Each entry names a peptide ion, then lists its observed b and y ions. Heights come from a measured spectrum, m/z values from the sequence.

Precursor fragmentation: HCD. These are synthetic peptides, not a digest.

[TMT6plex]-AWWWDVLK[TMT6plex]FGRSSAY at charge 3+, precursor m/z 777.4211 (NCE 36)
182.081(9) (y1)
253.118(2) (y2)
301.207(46) (b1)
487.287(40) (b2)
572.819(4) (y8 2+)
629.361(12) (y9 2+)
640.305(9) (y6)
673.366(29) (b3)
678.896(100) (y10 2+)
736.409(10) (y11 2+)
772.445(29) (b8 2+)
787.373(19) (y7)
829.449(15) (y12 2+)
845.979(9) (b9 2+)
859.445(5) (b4)
874.490(4) (b10 2+)
922.488(15) (y13 2+)
974.472(50) (b5)
1015.528(16) (y14 2+)
1073.541(10) (b6)
1144.631(6) (y8)
1257.715(6) (y9)

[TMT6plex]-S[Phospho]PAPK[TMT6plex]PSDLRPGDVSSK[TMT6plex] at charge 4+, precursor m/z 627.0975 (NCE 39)
376.276(8) (y1)
397.169(24) (b1)
459.758(6) (y7 2+)
463.308(7) (y2)
510.288(5) (b5 2+)
529.960(1) (b10 3+)
537.809(2) (y8 2+)
550.340(14) (y3)
565.258(6) (b3)
594.351(100) (y9 2+)
615.360(1) (y13 3+)
619.661(2) (b13 3+)
647.711(20) (y14 3+)
649.408(21) (y4)
651.864(1) (y10 2+)
659.844(9) (b8 2+)
671.390(2) (y15 3+)
703.740(17) (y16 3+)
743.907(11) (y12 2+)
764.435(2) (y5)
794.437(1) (b10 2+)
821.457(2) (y6)
918.509(10) (y7)
922.536(5) (y13 2+)
971.062(2) (y14 2+)

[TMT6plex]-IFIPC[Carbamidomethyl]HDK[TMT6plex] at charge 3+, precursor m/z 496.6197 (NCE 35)
314.684(38) (y3 2+)
343.254(36) (b1)
376.276(58) (y1)
394.700(11) (y4 2+)
443.226(18) (y5 2+)
490.323(100) (b2)
491.303(80) (y2)
499.768(1) (y6 2+)
556.792(3) (b7 2+)
603.407(95) (b3)
628.362(42) (y3)
700.460(1) (b4)
788.392(13) (y4)
860.490(12) (b5)
885.445(15) (y5)

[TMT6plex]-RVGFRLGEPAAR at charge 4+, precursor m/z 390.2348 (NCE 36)
175.119(48) (y1)
193.639(15) (b1 2+)
207.627(31) (y4 2+)
246.156(25) (y2)
271.684(2) (b3 2+)
282.515(10) (b5 3+)
317.193(48) (y3)
339.217(8) (b7 3+)
345.218(9) (b4 2+)
382.231(41) (b8 3+)
414.246(100) (y4)
414.582(41) (b9 3+)
423.269(3) (b5 2+)
435.251(2) (y8 2+)
438.261(19) (b10 3+)
461.940(8) (b11 3+)
479.811(2) (b6 2+)
508.322(3) (b7 2+)
508.785(4) (y9 2+)
537.296(11) (y10 2+)
543.289(4) (y5)
572.843(7) (b8 2+)
586.830(9) (y11 2+)
600.310(9) (y6)
621.369(2) (b9 2+)
656.888(7) (b10 2+)
689.430(2) (b4)
713.394(6) (y7)